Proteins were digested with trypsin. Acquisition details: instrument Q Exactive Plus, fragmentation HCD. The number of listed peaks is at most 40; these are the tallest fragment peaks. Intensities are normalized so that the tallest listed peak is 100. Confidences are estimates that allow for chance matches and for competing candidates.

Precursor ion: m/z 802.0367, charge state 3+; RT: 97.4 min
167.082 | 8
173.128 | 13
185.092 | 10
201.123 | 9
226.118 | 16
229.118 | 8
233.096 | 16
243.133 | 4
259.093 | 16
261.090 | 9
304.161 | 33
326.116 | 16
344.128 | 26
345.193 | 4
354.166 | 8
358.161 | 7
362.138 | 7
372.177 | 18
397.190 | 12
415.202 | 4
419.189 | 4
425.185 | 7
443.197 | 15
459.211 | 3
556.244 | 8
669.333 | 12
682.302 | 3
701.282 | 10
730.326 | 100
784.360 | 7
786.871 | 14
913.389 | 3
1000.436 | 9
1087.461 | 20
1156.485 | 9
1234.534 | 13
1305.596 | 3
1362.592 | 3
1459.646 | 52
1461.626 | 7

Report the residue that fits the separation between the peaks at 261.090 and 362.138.
The spacing comes out at 101.048. That corresponds to threonine (T), residue mass 101.048.

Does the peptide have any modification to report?
No, none to report.

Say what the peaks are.
y2 +ER	304.161
y3 +D	419.189
y4 +H	556.244
y5 +L	669.333
y6 +D	784.360
y8 +SE	1000.436
y9 +S	1087.461
y10 +F	1234.534
y12 +GA	1362.592
y13 +P	1459.646
y13++	730.326
y14++ +L	786.871
b2 +EM	261.090
b3 +T	362.138
b3-H2O	344.128
b4-H2O	443.197
b6-H2O	701.282
a2	233.096
TV-CO internal	173.128
TV internal	201.123
PGA internal	226.118
VE internal	229.118
EL internal	243.133
EE internal	259.093
EEL-H2O internal	354.166
VEE internal	358.161
EEL internal	372.177
TVEE internal	459.211

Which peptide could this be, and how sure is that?
EMTVEELLPGAFSSEDLHDER (99%)

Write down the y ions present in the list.
y2, y3, y4, y5, y6, y8, y9, y10, y12, y13 and y14.